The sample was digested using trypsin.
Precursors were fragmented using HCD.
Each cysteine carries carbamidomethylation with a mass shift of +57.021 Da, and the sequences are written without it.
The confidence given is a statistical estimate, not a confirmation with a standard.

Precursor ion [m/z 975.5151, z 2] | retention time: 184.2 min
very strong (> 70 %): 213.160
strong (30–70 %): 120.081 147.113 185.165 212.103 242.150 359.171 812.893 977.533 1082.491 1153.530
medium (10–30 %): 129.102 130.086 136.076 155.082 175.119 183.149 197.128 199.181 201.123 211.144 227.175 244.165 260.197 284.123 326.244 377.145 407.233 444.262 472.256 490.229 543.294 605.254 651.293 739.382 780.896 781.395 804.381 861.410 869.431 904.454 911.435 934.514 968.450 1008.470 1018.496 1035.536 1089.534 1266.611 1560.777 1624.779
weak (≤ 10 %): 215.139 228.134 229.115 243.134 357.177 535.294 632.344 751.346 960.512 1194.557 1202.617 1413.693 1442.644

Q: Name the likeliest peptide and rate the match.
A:
1) VILPNFLANGGDGFQM(ox)IK: firm

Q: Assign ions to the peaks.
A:
imm. F	120.081
y1-H2O	129.102
y1-NH3	130.086
y1	147.113
internal-LP-CO	183.149
a2	185.165
internal-IL-CO	199.181
internal-LP	211.144
internal-PN	212.103
b2	213.160
internal-IL	227.175
y2	260.197
b3	326.244
internal-PNF	359.171
internal-GDGF	377.145
y3	407.233
internal-LPNF	472.256
y4	535.294
internal-PNFLA	543.294
y6	739.382
y15-CH4SO++	780.896
y15-CH4SO++ M+1	781.395
y15-NH3++	804.381
y15++	812.893
y16++	869.431
y9-CH4SO	904.454
y8	911.435
y9	968.450
y10-CH4SO	1018.496
y10	1082.491
y11-CH4SO	1089.534
y11	1153.530
y12-CH4SO	1202.617
y12	1266.611
y13	1413.693
y15-CH4SO	1560.777
y15	1624.779

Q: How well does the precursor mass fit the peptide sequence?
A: Computed m/z 975.5113, giving +3.9 ppm error.